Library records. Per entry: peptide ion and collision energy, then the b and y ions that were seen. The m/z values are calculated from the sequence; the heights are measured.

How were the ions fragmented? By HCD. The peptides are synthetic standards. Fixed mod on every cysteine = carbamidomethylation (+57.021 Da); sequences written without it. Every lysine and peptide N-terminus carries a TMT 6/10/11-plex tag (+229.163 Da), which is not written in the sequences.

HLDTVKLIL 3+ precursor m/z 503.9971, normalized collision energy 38
m/z = 132.102, i = 3, ann = y1; m/z = 184.118, i = 3, ann = b1++; m/z = 240.660, i = 3, ann = b2++; m/z = 245.186, i = 6, ann = y2; m/z = 298.174, i = 69, ann = b3++; m/z = 348.698, i = 42, ann = b4++
m/z = 367.229, i = 46, ann = b1; m/z = 398.232, i = 5, ann = b5++; m/z = 480.313, i = 9, ann = b2; m/z = 576.861, i = 100, ann = b6++; m/z = 595.340, i = 25, ann = b3; m/z = 633.403, i = 29, ann = b7++
m/z = 689.945, i = 2, ann = b8++; m/z = 696.388, i = 25, ann = b4; m/z = 715.528, i = 9, ann = y4; m/z = 795.456, i = 3, ann = b5

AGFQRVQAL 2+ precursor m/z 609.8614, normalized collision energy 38
m/z = 132.102, i = 43, ann = y1; m/z = 203.139, i = 43, ann = y2; m/z = 301.207, i = 43, ann = b1; m/z = 358.229, i = 36, ann = b2; m/z = 395.232, i = 71, ann = b5++; m/z = 444.766, i = 14, ann = b6++
m/z = 505.297, i = 100, ann = b3; m/z = 508.796, i = 100, ann = b7++; m/z = 544.314, i = 57, ann = b8++; m/z = 586.367, i = 7, ann = y5; m/z = 633.356, i = 43, ann = b4; m/z = 714.426, i = 7, ann = y6
m/z = 861.494, i = 7, ann = y7; m/z = 918.516, i = 43, ann = y8; m/z = 1016.584, i = 7, ann = b7

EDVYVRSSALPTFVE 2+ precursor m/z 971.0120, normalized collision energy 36
m/z = 148.060, i = 16, ann = y1; m/z = 247.129, i = 12, ann = y2; m/z = 359.213, i = 28, ann = b1; m/z = 394.197, i = 7, ann = y3; m/z = 474.240, i = 100, ann = b2; m/z = 495.245, i = 2, ann = y4
m/z = 539.790, i = 4, ann = b7++; m/z = 573.308, i = 23, ann = b3; m/z = 583.306, i = 10, ann = b8++; m/z = 592.298, i = 34, ann = y5; m/z = 618.825, i = 43, ann = b9++; m/z = 675.367, i = 57, ann = b10++
m/z = 705.382, i = 4, ann = y6; m/z = 723.893, i = 36, ann = b11++; m/z = 736.371, i = 34, ann = b4; m/z = 774.417, i = 95, ann = b12++; m/z = 835.440, i = 20, ann = b5; m/z = 847.951, i = 86, ann = b13++
m/z = 897.485, i = 36, ann = b14++; m/z = 991.541, i = 5, ann = b6; m/z = 1106.584, i = 4, ann = y10; m/z = 1165.605, i = 2, ann = b8; m/z = 1205.652, i = 5, ann = y11; m/z = 1236.642, i = 12, ann = b9
m/z = 1349.726, i = 22, ann = b10; m/z = 1368.716, i = 7, ann = y12; m/z = 1467.784, i = 15, ann = y13; m/z = 1547.827, i = 3, ann = b12; m/z = 1582.811, i = 4, ann = y14

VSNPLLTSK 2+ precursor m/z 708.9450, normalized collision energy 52
m/z = 329.239, i = 100, ann = b1; m/z = 376.276, i = 29, ann = y1; m/z = 416.271, i = 74, ann = b2; m/z = 463.308, i = 25, ann = y2; m/z = 501.313, i = 2, ann = y7++; m/z = 530.314, i = 90, ann = b3
m/z = 564.355, i = 24, ann = y3; m/z = 627.366, i = 24, ann = b4; m/z = 677.440, i = 10, ann = y4; m/z = 740.450, i = 11, ann = b5; m/z = 790.524, i = 3, ann = y5; m/z = 853.534, i = 2, ann = b6
m/z = 887.576, i = 3, ann = y6